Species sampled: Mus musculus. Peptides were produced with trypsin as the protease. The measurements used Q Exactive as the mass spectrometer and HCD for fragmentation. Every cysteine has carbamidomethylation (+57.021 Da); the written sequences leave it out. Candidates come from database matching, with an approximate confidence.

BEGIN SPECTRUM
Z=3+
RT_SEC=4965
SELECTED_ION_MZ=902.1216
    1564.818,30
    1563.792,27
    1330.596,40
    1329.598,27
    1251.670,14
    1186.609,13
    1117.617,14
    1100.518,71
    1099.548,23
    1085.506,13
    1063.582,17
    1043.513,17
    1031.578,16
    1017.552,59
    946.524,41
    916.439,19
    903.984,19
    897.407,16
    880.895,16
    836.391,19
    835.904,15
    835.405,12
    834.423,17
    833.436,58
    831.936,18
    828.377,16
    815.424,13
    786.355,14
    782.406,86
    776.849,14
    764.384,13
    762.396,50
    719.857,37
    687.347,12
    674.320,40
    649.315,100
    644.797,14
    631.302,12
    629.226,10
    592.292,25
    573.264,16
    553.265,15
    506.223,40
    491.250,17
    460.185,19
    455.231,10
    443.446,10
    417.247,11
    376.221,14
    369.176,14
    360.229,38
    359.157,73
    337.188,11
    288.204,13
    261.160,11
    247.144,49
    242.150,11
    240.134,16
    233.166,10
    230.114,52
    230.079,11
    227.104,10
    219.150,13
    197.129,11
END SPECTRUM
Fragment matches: {"y3": 376.221, "y4": 491.250, "y5": 592.292, "y6": 649.315, "y7": 762.396, "y8": 833.436, "y9": 946.524, "y10": 1017.552, "y17^2": 831.936, "b2": 230.114, "b3": 359.157, "b4": 506.223, "b6": 674.320, "y6-H2O": 631.302, "y8-H2O": 815.424, "y12-NH3": 1186.609, "APA internal": 240.134, "ALG internal": 242.150, "PAPA internal": 337.188, "PAAE internal": 369.176}
Peptide: TQEFPAPAAETGAETSVALALGTDTQK, probability 99%
Modified residues: none
Molecular formula: C116H186N30O44
Theoretical neutral mass: 2703.3239 Da
Error: +7.0 ppm
Share of listed intensity explained: 43%
Bonds covered: 13 of 26
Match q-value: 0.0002
Protein match: TBC1 domain family member 10B (Tbc1d10b, Q8BHL3)
Neutral mass: 2703.343 Da
Order not fixed by the main ion series: T1-Q2, P5-A6, P7-E10, T11-V17, T25-K27